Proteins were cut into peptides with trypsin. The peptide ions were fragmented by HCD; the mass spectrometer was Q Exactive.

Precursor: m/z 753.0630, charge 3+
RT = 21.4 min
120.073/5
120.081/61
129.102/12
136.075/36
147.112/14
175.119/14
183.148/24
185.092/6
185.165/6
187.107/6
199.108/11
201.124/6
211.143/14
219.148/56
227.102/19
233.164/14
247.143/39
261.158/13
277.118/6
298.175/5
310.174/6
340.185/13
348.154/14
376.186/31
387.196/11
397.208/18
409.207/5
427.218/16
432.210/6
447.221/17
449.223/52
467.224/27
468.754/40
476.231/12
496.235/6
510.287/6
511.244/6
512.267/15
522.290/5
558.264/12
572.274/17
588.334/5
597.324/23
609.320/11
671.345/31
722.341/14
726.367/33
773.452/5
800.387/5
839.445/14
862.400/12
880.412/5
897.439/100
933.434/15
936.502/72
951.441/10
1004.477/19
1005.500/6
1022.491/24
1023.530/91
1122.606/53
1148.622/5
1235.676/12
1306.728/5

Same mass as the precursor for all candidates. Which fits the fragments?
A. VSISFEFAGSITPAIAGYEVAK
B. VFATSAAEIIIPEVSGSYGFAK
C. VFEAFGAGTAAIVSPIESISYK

C, which is VFEAFGAGTAAIVSPIESISYK.

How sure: 99%
Fragment annotation: y9 1023.530, y8 936.502, imm. F 120.081, a2 219.148, y10 1122.606, y8++ 468.754, b2 247.143, imm. Y 136.075, y6 726.367, b3 376.186, int PI-CO 183.148, b11 1022.491, y5 597.324, b11-H2O 1004.477, y3 397.208, b4 447.221, int SPIE 427.218, b10-H2O 933.434, y9++ 512.267, y1 147.112, b7 722.341, int PI 211.143, int FEA 348.154, y7 839.445, int PIE 340.185, y1-H2O 129.102, b9-H2O 862.400, y11 1235.676, y3++ 199.108, b10 951.441, int SP 185.092, y2 310.174, int SI 201.124, int FE 277.118, int VS 187.107, y4 510.287, int SPI 298.175, b9 880.412, y12 1306.728